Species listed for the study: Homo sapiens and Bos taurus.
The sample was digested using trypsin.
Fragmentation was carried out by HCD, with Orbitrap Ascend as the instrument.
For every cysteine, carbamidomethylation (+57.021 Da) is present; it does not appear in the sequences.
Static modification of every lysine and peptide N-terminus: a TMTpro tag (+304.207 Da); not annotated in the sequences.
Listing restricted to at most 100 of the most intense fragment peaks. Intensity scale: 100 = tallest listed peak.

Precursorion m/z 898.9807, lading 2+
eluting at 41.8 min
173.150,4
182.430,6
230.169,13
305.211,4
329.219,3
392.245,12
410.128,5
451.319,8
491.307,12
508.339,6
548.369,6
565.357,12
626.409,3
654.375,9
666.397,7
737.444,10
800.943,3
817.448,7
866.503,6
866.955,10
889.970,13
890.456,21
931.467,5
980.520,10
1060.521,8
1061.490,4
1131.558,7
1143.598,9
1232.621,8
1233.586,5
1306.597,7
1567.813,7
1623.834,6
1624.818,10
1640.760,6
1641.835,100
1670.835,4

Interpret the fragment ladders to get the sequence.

The neutral mass is 1795.947 Da for the 2+ precursor at m/z 898.9807.

y ions: C-terminus first, starting mass water plus a proton (19.018):
y1 451.319: +432.301 = K(+304.21)
y2 508.339: +57.020 = G
y3 565.357: +57.018 = G
y4 666.397: +101.040 = T
y5 737.444: +71.047 = A
y6 866.503: +129.059 = E
y8 1143.598: +277.095 = a mass that would fit N + Y
MH+ - last y ion: 653.36 = a mass that would fit W + Y, after taking off the terminal +304.21

b series | from N-terminus | start H+ (1.007):
b1 392.245: +391.238 = S with the terminal +304.21
b2 491.307: +99.062 = V
b3 654.375: +163.068 = Y
b4 817.448: +163.073 = Y
b6 1060.521: +243.073 = a mass that would fit D + Q, or E + N
b7 1131.558: +71.037 = A
b8 1232.621: +101.063 = T
Remaining mass between the last b ion and MH+ - H2O: 546.32 = a gap of unknown composition

From b 817.448, y 866.503 and the neutral mass: 114.01 = N

Match: SVYYNEATGGK, calculated mass 1795.960 Da.

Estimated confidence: confident
Peak assignments: 305.211 -> cleaved tag, 392.245 -> b1, 451.319 -> y1, 491.307 -> b2, 508.339 -> y2, 565.357 -> y3, 654.375 -> b3, 666.397 -> y4, 737.444 -> y5, 817.448 -> b4, 866.503 -> y6, 889.970 -> precursor-H2O++, 890.456 -> precursor-NH3++, 931.467 -> b5, 980.520 -> y7, 1060.521 -> b6, 1131.558 -> b7, 1143.598 -> y8, 1232.621 -> b8